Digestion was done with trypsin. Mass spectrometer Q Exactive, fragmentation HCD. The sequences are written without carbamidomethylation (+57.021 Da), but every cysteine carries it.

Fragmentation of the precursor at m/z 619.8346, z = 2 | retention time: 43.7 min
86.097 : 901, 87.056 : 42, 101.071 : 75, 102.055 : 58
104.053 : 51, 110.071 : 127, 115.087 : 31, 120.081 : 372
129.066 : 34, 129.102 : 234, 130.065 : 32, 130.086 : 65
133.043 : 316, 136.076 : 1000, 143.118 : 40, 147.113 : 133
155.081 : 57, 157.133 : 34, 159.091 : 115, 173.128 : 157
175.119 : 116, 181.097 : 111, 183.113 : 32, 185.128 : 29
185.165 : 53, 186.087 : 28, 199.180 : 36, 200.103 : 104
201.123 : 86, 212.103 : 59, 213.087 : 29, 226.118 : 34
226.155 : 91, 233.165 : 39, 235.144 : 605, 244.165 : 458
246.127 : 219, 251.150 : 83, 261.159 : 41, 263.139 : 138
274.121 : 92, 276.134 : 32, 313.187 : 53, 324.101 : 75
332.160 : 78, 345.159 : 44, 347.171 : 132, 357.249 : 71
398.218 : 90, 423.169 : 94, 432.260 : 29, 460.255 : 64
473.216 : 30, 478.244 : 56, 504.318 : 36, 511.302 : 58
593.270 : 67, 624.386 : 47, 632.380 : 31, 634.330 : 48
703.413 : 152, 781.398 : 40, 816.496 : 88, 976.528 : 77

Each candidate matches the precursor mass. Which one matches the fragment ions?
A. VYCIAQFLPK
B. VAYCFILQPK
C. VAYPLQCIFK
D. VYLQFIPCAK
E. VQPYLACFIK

(A)

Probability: 99%
Peak assignments: 86.10 [Imm-L/I], 101.07 [Imm-Q], 120.08 [Imm-F], 129.10 [y1-H2O+], 130.09 [y1-NH3+], 133.04 [Imm-C(cam)], 136.08 [Imm-Y], 147.11 [y1+], 157.13 [int(IA-CO)], 185.13 [int(IA)], 200.10 [int(AQ)], 226.16 [y2-H2O+], 233.17 [int(FL-CO)], 235.14 [a2+], 244.17 [y2+], 246.13 [int(CI-CO)], 261.16 [int(FL)], 263.14 [b2+], 274.12 [int(CI)], 276.13 [int(QF)], 313.19 [int(IAQ)], 324.10 [int(YC)], 345.16 [int(CIA)], 347.17 [int(AQF)], 357.25 [y3+], 423.17 [b3+], 460.26 [int(IAQF)], 473.22 [int(CIAQ)], 504.32 [y4+], 632.38 [y5+], 703.41 [y6+], 816.50 [y7+], 976.53 [y8+]